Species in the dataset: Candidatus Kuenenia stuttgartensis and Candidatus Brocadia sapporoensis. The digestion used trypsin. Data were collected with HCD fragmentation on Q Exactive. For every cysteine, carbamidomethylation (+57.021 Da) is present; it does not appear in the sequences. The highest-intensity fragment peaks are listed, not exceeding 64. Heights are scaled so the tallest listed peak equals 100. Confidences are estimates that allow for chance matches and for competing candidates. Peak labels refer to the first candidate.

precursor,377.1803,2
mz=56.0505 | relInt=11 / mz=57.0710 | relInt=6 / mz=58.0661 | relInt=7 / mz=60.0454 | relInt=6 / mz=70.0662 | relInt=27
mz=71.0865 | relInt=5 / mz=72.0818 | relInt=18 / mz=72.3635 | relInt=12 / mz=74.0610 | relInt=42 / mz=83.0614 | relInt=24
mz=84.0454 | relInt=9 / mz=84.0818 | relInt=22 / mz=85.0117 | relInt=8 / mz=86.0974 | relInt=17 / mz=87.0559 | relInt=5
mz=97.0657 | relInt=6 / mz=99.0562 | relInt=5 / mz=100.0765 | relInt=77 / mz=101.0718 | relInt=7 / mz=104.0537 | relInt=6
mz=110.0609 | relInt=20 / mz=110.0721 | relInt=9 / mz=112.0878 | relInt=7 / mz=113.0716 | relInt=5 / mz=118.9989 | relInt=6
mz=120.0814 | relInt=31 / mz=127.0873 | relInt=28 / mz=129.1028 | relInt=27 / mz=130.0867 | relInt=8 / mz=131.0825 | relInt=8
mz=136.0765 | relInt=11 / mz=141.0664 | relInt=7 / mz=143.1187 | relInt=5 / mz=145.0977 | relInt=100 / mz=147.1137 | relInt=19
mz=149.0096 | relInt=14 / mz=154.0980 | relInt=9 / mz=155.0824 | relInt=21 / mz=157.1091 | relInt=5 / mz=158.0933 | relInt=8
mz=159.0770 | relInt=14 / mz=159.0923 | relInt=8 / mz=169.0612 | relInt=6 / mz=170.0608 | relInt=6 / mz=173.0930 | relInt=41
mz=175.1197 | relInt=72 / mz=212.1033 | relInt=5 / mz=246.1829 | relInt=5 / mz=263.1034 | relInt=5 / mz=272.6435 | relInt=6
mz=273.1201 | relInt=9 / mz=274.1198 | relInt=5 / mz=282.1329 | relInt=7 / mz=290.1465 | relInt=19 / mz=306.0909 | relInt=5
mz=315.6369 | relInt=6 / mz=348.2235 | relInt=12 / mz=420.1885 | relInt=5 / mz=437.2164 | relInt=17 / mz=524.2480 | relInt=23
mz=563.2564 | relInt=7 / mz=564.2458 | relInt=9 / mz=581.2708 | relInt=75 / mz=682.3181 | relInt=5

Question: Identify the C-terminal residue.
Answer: It is arginine (R).

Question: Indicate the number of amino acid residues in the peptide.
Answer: 7 residues long.

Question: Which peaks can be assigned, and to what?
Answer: 175.12 y1 | 290.15 y2 | 437.22 y3 | 524.25 y4 | 581.27 y5 | 682.32 y6 | 173.09 b2 | 157.11 y1-H2O | 158.09 y1-NH3 | 273.12 y2-NH3 | 420.19 y3-NH3 | 563.26 y5-H2O | 564.25 y5-NH3 | 282.13 y5-H2O^2 | 155.08 b2-H2O | 212.10 b3-H2O | 145.10 a2 | 131.08 int. TG-CO | 141.07 int. TG-H2O | 159.08 int. TG | 263.10 int. FD | 60.05 S immonium | 74.06 T immonium | 112.09 R-NH3 immonium | 120.08 F immonium

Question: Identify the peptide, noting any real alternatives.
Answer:
1) ATGSFDR [very high, 99%]

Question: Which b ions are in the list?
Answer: b2.

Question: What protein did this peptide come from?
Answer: S-layer protein (KSMBR1_1301, A0A2C9CDZ7, Kuenenia stuttgartiensis), residues 36 to 42 (not unique: other genes encoding it, 2).